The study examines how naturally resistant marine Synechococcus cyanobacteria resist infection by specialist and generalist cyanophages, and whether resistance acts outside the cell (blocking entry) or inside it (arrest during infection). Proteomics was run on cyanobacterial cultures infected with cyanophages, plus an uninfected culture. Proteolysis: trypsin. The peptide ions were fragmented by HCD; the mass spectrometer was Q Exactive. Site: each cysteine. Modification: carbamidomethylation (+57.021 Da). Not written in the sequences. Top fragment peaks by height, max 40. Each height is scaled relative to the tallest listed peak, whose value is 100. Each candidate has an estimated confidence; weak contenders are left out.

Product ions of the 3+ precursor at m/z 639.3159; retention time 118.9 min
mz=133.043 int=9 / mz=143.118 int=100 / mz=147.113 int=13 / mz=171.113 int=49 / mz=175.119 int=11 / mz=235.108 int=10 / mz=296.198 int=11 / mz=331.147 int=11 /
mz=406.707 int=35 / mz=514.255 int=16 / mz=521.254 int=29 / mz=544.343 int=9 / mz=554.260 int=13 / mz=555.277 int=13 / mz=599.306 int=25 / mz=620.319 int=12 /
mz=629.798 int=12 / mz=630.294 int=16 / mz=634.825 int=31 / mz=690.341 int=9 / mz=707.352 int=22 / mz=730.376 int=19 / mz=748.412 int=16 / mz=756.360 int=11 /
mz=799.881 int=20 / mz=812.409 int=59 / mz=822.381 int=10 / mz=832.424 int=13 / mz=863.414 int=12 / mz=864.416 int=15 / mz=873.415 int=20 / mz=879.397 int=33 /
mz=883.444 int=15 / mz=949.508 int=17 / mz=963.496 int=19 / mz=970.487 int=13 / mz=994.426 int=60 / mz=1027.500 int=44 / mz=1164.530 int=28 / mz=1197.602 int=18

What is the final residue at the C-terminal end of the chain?
It is lysine (K).

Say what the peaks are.
* 147.113 = y1+
* 812.409 = y8+
* 406.707 = y8++
* 883.444 = y9+
* 1027.500 = y11+
* 514.255 = y11++
* 1197.602 = y13+
* 599.306 = y13++
* 634.825 = y14++
* 756.360 = y16++
* 799.881 = y17++
* 873.415 = y18++
* 171.113 = b2+
* 748.412 = y8-CH4SO+
* 963.496 = y11-CH4SO+
* 690.341 = y15-H2O++
* 864.416 = y18-H2O++
* 630.294 = b6-H2O+
* 143.118 = a2+
* 235.108 = int(FS)

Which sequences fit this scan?
GIFSNEAGLGSAPM(ox)AHAAAK
Match probability: 99%

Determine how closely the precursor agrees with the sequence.
That is an error of 0.0 ppm, since the calculated m/z is 639.3159.

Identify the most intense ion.
Peak m/z 143.118 -> a2+: the first 2 residues (GI), charge 1+, minus CO.

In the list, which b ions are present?
b2.

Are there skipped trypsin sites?
No, none.